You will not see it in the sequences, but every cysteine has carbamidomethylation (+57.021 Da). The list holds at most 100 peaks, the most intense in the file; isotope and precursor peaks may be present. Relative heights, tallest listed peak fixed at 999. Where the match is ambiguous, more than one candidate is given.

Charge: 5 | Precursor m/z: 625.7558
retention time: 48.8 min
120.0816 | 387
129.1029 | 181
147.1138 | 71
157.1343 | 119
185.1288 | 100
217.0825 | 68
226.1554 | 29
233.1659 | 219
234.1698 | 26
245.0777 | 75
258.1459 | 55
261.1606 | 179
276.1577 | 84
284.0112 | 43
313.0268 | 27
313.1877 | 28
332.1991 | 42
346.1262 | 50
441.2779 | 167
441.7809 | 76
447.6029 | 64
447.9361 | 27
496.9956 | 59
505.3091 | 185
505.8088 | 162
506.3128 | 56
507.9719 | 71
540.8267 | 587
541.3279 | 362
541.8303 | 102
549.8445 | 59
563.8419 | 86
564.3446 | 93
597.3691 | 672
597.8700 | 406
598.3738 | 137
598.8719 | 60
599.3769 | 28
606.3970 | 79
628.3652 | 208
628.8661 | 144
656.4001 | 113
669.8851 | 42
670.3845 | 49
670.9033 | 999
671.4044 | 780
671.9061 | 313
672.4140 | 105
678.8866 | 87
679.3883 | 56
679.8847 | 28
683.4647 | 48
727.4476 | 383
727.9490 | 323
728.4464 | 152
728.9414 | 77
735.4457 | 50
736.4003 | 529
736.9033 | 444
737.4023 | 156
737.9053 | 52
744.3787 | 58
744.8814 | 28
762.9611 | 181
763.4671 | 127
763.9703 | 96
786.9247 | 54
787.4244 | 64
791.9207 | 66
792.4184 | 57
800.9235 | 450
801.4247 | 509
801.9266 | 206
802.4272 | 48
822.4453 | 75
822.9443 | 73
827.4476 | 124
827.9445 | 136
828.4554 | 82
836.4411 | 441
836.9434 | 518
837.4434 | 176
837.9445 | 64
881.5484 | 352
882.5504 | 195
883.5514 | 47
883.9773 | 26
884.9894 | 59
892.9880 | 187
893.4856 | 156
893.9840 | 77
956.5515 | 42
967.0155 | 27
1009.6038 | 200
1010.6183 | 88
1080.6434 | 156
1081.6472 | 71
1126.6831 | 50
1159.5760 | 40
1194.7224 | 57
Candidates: {"ALKTLRSWGLETDEALFLAGAPKGPLLEK": 0.99}
Mods: none | Monoisotopic mass: 3123.7332 Da | Intensity explained: 94% | Bonds covered: 17 of 28 | Protein match: Cytosolic 5'-nucleotidase 1A (NT5C1A, Q9BXI3) | Precursor neutral mass: 3123.743 Da | Stretches of unproven order: A1-L2, K3-R6, S7-W8, G9-L10, G20-A21, P22-K23, G24-L27
Explained peaks: 147.1138 (y1); 276.1577 (y2); 656.4001 (y6); 881.5484 (y8); 441.2779 (y8(2+)); 1009.6038 (y10); 505.3091 (y10(2+)); 1080.6434 (y11); 540.8267 (y11(2+)); 597.3691 (y12(2+)); 670.9033 (y13(2+)); 447.6029 (y13(3+)); 727.4476 (y14(2+)); 762.9611 (y15(2+)); 884.9894 (y17(2+)); 185.1288 (b2); 683.4647 (b6); 956.5515 (b8); 1126.6831 (b10); 563.8419 (b10(2+)); 628.3652 (b11(2+)); 678.8866 (b12(2+)); 736.4003 (b13(2+)); 800.9235 (b14(2+)); 836.4411 (b15(2+)); 892.9880 (b16(2+)); 129.1029 (y1-18); 258.1459 (y2-18); 669.8851 (b12-18(2+)); 670.3845 (b12-17(2+)); 791.9207 (b14-18(2+)); 827.4476 (b15-18(2+)); 883.9773 (b16-18(2+)); 157.1343 (a2); 217.0825 (TD internal); 226.1554 (PK internal); 233.1659 (LF-28 internal); 245.0777 (DE internal); 261.1606 (LF internal); 313.1877 (LAGA internal); 332.1991 (ALF internal); 346.1262 (ETD internal); 606.3970 (PKGPLL internal); 120.0816 (immonium F); 234.1698 (LF-28 internal 13C); 441.7809 (y8(2+) 13C); 447.9361 (y13(3+) 13C); 505.8088 (y10(2+) 13C); 506.3128 (y10(2+) 13C2); 541.3279 (y11(2+) 13C); 541.8303 (y11(2+) 13C2); 564.3446 (b10(2+) 13C); 597.8700 (y12(2+) 13C); 598.3738 (y12(2+) 13C2); 598.8719 (y12(2+) 13C3); 628.8661 (b11(2+) 13C); 671.4044 (y13(2+) 13C); 671.9061 (y13(2+) 13C2); 672.4140 (y13(2+) 13C3); 679.3883 (b12(2+) 13C); 679.8847 (b12(2+) 13C2); 727.9490 (y14(2+) 13C); 728.4464 (y14(2+) 13C2); 728.9414 (y14(2+) 13C3); 736.9033 (b13(2+) 13C); 737.4023 (b13(2+) 13C2); 737.9053 (b13(2+) 13C3); 763.4671 (y15(2+) 13C); 763.9703 (y15(2+) 13C2); 792.4184 (b14-18(2+) 13C); 801.4247 (b14(2+) 13C); 801.9266 (b14(2+) 13C2); 802.4272 (b14(2+) 13C3); 827.9445 (b15-18(2+) 13C); 836.9434 (b15(2+) 13C); 837.4434 (b15(2+) 13C2); 837.9445 (b15(2+) 13C3); 882.5504 (y8 13C); 883.5514 (y8 13C2); 893.4856 (b16(2+) 13C); 893.9840 (b16(2+) 13C2); 1081.6472 (y11 13C)

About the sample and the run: The sample derives from Homo sapiens. Digestion protease: trypsin. Fragmented by HCD.